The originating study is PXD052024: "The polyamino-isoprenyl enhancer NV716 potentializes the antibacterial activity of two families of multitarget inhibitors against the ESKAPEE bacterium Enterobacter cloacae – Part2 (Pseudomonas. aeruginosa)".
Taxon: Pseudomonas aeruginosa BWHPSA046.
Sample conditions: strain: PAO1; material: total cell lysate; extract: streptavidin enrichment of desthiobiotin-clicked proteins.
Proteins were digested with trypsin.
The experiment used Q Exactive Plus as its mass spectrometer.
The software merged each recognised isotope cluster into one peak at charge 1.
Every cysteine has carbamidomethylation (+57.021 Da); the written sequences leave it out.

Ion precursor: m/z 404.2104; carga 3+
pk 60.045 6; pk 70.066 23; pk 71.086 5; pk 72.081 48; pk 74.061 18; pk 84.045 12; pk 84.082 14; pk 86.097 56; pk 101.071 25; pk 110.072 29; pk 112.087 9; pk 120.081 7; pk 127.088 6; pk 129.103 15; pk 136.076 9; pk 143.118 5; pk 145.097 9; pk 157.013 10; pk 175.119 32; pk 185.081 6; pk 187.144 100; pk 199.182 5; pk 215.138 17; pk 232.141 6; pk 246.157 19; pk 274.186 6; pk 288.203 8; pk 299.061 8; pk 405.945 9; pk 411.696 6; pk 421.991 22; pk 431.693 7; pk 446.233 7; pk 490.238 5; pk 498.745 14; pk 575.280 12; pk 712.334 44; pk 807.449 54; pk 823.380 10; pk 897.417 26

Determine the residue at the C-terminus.
R = arginine.

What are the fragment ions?
| m/z | ion |
|---|---|
| 72.081 | immonium V |
| 74.061 | a1 |
| 84.045 | immonium E-H2O |
| 86.097 | immonium L/I |
| 101.071 | immonium Q |
| 110.072 | immonium H |
| 112.087 | immonium R-NH3 |
| 175.119 | y1 |
| 187.144 | a2 |
| 215.138 | b2 |
| 246.157 | y2 |
| 411.696 | y7-H2O++ |
| 446.233 | y4 |
| 490.238 | y9-NH3++ |
| 498.745 | y9++ |
| 575.280 | y5 |
| 712.334 | y6 |
| 823.380 | y7-NH3 |
| 897.417 | y8 |

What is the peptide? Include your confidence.
TLVGQHEAEAR [confident]

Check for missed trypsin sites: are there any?
No.

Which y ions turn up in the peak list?
y1, y2, y4, y5, y6, y8 and y9.